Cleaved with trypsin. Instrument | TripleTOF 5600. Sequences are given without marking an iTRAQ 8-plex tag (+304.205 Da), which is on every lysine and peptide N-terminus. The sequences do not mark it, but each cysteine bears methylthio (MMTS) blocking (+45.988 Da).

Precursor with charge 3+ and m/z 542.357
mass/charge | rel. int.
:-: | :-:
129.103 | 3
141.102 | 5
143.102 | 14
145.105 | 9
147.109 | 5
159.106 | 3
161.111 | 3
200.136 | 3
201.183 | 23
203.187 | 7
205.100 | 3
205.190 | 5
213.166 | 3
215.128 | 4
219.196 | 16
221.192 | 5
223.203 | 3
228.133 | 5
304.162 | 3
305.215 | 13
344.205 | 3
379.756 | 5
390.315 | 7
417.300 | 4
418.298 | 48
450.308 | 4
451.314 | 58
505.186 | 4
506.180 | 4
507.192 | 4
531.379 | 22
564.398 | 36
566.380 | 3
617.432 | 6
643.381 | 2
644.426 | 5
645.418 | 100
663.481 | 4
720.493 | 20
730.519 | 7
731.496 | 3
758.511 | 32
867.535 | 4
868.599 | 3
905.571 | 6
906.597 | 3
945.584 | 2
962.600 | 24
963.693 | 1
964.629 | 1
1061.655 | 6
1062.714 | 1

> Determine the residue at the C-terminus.
The residue is lysine (K).

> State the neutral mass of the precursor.
With 1.00728 as the proton mass, (m/z − 1.00728) × 3 = 1624.049 Da.

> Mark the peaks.
b3 = 645.418; y1 = 451.314; b1 = 418.298; y2 = 564.398; b4 = 758.511; b6 = 962.600; b2 = 531.379; y4 = 720.493; a3 = 617.432; b5 = 905.571; b7 = 1061.655; internal-LN = 228.133; y3 = 663.481; internal-FGV = 304.162; b6-NH3 = 945.584

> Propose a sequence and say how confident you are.
1) ILNIFGVIK, very strong

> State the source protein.
Transferrin receptor protein 1 (TFRC, P02786), residues 386 to 394.

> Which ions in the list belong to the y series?
y1, y2, y3 and y4.

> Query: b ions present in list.
b1, b2, b3, b4, b5, b6 and b7.